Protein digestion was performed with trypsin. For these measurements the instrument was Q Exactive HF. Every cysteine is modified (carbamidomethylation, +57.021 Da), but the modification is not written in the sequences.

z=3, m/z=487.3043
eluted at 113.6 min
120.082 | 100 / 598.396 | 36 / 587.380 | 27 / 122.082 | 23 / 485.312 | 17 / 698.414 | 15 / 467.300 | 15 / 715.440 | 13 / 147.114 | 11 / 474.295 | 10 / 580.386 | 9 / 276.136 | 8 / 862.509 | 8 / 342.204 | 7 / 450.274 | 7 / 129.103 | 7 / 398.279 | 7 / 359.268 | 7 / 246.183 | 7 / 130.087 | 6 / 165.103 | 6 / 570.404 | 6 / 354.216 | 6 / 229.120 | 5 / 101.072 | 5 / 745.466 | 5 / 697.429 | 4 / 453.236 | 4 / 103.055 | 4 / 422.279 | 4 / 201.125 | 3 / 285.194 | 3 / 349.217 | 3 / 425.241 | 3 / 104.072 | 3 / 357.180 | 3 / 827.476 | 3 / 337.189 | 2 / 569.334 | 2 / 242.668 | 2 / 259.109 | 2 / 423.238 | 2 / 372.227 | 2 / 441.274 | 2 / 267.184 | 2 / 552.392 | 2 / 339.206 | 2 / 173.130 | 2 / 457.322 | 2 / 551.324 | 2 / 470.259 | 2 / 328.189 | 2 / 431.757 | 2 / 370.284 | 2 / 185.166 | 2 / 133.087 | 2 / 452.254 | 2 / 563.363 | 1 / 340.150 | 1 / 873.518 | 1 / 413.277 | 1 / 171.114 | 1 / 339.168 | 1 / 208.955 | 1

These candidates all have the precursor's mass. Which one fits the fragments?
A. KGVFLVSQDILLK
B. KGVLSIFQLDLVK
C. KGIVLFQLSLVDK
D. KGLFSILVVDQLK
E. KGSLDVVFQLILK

B

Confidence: secure, 99%
Annotation: 101.072 imm(Q) | 120.082 imm(F) | 129.103 y1-18 | 130.087 y1-17 | 147.114 y1 | 173.130 int(LS-28) | 201.125 int(LS) | 229.120 int(LD) | 246.183 y2 | 267.184 b3-18 | 276.136 int(FQ) | 285.194 b3 | 328.189 int(DLV) | 342.204 int(LDL) | 349.217 y6-18^2+ | 357.180 int(QLD) | 359.268 y3 | 370.284 a4 | 398.279 b4 | 413.277 int(VLSI) | 431.757 y7^2+ | 441.274 int(LDLV) | 467.300 b5-18 | 474.295 y4 | 485.312 b5 | 551.324 b10^2+ | 570.404 a6 | 580.386 b6-18 | 587.380 y5 | 598.396 b6 | 697.429 y6-18 | 698.414 y6-17 | 715.440 y6 | 745.466 b7 | 862.509 y7 | 873.518 b8